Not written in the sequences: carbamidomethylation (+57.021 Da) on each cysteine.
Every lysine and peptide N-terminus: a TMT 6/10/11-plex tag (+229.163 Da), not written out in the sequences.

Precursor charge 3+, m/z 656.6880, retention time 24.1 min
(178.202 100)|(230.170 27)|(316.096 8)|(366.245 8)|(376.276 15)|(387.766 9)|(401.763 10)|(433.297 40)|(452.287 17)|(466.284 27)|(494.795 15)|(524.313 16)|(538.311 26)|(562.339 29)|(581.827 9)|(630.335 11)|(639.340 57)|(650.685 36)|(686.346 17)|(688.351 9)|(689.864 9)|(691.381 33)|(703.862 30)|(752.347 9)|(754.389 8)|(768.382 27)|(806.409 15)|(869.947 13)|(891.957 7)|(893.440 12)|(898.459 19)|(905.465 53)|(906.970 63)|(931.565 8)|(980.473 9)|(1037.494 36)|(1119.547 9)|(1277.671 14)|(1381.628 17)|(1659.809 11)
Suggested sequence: KGSAEGSSDEEGK, 0.99
PTMs: only the fixed ones; Theoretical neutral mass: 1967.0416 Da; Error: +0.3 ppm; Matched intensity: 58%; Bonds covered: 11 of 12; Species: Mus musculus; Measured neutral mass: 1967.042 Da; Residues the ladder does not order: G2-S3
Peak assignments:
whole tag 230.17
b3 2+ 366.25
y1 376.28
b4 2+ 401.76
y2 433.30
b5 2+ 466.28
b6 2+ 494.80
b7 2+ 538.31
y3 562.34
b8 2+ 581.83
b9-H2O 2+ 630.34
b9 2+ 639.34
p-H2O 3+ 650.69
y4 691.38
b10 2+ 703.86
b11 2+ 768.38
y5 806.41
y6 893.44
b5 931.57
y7 980.47
y8 1037.49
b9 1277.67
y12 1381.63

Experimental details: Biological source: Mus musculus. Experimental condition: run type: fraction series; material: liver; genotype: Hlcs floxed; time: 24 h fasted; tmt mix: eGFP-injected control and iCre-injected Hlcs liver knockout; fraction: 14. Enzyme: trypsin. The mass spectrometer used was Orbitrap Fusion Lumos, with HCD as the fragmentation method.